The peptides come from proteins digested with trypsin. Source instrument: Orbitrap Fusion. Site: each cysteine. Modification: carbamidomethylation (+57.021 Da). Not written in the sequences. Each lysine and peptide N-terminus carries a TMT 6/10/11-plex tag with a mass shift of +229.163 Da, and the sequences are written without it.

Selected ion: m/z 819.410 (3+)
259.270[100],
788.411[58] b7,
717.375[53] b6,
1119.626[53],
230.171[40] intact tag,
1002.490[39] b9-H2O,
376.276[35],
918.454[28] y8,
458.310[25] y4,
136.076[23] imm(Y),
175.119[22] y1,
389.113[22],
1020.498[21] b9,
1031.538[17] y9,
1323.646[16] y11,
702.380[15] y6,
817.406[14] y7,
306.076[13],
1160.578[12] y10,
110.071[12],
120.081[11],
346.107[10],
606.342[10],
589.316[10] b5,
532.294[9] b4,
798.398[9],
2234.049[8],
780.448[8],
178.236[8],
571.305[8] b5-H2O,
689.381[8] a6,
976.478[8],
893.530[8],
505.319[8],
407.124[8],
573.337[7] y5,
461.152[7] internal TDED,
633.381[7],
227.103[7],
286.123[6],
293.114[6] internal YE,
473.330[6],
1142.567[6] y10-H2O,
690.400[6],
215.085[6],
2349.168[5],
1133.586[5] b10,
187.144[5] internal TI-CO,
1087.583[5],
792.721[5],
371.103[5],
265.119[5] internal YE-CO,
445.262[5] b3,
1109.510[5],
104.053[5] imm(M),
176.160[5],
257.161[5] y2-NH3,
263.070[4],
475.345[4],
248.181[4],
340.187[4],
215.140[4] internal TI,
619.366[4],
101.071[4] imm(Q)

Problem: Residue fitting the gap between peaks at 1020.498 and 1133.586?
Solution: They sit 113.088 apart, and that matches leucine or isoleucine (L/I) (residue mass 113.084).

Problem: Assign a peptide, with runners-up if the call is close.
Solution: AGSSGQAMTIYELTDEDALVR, 99%

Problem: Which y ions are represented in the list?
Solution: y1, y4, y5, y6, y7, y8, y9, y10 and y11.

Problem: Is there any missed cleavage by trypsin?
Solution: The peptide contains none.

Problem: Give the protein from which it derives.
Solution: DEAD-box ATP-dependent RNA helicase CshB (cshB, P54475), residues 339 to 359.

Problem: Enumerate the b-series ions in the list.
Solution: b3, b4, b5, b6, b7, b9 and b10.